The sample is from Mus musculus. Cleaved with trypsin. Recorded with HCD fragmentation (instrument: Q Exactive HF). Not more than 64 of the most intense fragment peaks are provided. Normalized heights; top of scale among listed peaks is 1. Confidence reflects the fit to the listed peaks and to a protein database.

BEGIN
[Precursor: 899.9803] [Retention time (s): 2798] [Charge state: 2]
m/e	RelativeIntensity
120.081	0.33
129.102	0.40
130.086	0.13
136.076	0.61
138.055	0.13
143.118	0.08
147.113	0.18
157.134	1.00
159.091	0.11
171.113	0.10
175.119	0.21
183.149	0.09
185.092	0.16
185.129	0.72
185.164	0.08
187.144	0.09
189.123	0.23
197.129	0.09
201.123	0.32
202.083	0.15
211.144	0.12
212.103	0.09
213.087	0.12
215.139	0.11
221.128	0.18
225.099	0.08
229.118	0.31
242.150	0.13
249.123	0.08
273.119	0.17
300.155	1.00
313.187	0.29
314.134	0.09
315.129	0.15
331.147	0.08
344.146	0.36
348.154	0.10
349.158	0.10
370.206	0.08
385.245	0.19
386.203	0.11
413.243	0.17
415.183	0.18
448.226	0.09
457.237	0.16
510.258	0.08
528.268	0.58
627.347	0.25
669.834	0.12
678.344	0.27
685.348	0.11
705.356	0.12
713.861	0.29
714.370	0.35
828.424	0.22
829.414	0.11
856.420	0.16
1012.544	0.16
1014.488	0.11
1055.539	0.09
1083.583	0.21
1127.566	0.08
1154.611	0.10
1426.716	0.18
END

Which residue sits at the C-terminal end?
G (glycine).

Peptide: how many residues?
19 residues.

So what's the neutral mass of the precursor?
The neutral mass is 1797.946 Da, from (m/z − 1.00728) × 2.

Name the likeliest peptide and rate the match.
ALDLDPSKTNVSGGAIALG, probability 0.99

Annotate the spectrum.
a2+ at 157.134; y2-H2O+ at 171.113; b2+ at 185.129; y2+ at 189.123; SGG internal at 202.083; y3-H2O+ at 242.150; SGGA internal at 273.119; b3+ at 300.155; PSK internal at 313.187; DLD internal at 344.146; a4+ at 385.245; b4+ at 413.243; b5-H2O+ at 510.258; b5+ at 528.268; y8-H2O+ at 627.347; b14-NH3++ at 669.834; b14++ at 678.344; y15-NH3++ at 685.348; b15-NH3++ at 705.356; b15++ at 713.861; b10+ at 1055.539; b11+ at 1154.611; b15+ at 1426.716

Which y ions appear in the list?
y2.

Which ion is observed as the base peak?
mz=157.134; ion=a2+; description=the first 2 residues (AL), charge 1+, minus CO

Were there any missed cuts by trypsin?
The sequence shows 1: after K8.